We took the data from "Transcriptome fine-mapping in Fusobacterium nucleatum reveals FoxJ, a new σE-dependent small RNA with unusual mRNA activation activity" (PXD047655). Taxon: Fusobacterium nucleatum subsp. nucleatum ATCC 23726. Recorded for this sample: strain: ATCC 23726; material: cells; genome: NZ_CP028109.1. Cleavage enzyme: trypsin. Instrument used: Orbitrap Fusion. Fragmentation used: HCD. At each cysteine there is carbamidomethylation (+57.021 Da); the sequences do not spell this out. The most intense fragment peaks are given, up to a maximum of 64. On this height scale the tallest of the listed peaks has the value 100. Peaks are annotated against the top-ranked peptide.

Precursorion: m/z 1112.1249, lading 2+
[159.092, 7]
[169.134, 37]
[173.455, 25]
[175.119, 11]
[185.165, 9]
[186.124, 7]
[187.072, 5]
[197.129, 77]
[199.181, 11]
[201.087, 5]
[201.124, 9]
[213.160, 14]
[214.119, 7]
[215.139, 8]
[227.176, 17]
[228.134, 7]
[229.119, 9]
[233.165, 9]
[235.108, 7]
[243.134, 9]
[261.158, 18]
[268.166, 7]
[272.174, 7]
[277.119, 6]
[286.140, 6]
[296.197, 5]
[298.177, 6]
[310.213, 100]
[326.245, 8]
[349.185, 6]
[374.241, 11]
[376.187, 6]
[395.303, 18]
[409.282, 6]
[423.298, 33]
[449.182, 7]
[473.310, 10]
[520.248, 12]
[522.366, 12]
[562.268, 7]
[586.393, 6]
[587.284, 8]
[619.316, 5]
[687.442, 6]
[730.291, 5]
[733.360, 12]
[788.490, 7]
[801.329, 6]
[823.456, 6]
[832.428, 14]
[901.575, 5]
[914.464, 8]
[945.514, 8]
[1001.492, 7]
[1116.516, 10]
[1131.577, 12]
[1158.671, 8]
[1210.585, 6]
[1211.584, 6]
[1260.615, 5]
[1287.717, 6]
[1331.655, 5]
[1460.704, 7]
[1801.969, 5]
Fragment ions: {"169.134": "a2", "185.165": "internal VL-CO", "187.072": "internal AD", "197.129": "b2", "199.181": "internal LI-CO", "201.087": "internal EA", "201.124": "internal DI-CO", "213.160": "internal VL", "215.139": "internal LT", "227.176": "internal LI", "228.134": "internal IN", "229.119": "internal DI", "243.134": "internal IE", "261.158": "y2", "286.140": "internal VAD", "310.213": "b3", "326.245": "internal VLI", "374.241": "y3", "395.303": "a4", "423.298": "b4", "473.310": "y4", "522.366": "b5", "586.393": "y5", "687.442": "y6", "788.490": "y7", "823.456": "b8", "901.575": "y8", "1158.671": "y11", "1287.717": "y12"}
Best hit: PVLIVADDIEGEALTTLVINK (99%)
Modified residues: none
Precursor mass error: -2.6 ppm
Bond coverage: 14 of 20
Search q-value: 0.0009
Organism: Fusobacterium nucleatum
Residues the ladder does not order: P1-V2, A6-D8, G11-A13, N20-K21